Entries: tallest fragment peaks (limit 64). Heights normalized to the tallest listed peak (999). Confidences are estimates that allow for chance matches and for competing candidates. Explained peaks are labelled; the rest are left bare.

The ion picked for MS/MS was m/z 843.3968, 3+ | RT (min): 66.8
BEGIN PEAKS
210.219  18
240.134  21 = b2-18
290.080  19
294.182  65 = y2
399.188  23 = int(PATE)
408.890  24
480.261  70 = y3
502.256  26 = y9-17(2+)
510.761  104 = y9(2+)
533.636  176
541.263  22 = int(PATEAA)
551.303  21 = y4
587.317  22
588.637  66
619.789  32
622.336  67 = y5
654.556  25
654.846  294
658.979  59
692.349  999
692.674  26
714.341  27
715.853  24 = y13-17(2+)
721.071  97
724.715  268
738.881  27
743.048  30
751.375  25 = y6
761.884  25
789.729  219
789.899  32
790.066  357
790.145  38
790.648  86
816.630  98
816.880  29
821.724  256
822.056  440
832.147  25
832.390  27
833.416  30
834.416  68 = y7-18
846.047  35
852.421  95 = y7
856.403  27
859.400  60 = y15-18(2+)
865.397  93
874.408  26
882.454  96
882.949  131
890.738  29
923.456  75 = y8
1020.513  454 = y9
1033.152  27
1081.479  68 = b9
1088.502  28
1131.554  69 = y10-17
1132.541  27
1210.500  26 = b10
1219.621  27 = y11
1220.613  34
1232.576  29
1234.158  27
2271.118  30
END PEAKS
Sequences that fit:
1. EKESATFQC(cam)EVAQPATEAAWFK - 0.99
Calculated monoisotopic mass: 2527.1689 Da; Precursor mass error: -0.1 ppm; Matched intensity: 24%; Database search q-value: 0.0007; Protein: Obscurin (Obscn, A2AAJ9); Location: 344-365

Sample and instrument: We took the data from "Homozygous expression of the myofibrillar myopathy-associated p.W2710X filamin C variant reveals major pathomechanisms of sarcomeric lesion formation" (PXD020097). The sample under study is from Mus musculus. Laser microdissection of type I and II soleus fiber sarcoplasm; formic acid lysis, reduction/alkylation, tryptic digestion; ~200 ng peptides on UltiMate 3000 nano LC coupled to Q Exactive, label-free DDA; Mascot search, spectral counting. Experimental condition: material: soleus muscle fiber sarcoplasm, laser-microdissected; extract: tryptic digest. The protease here was trypsin. Analysis was carried out on Q Exactive.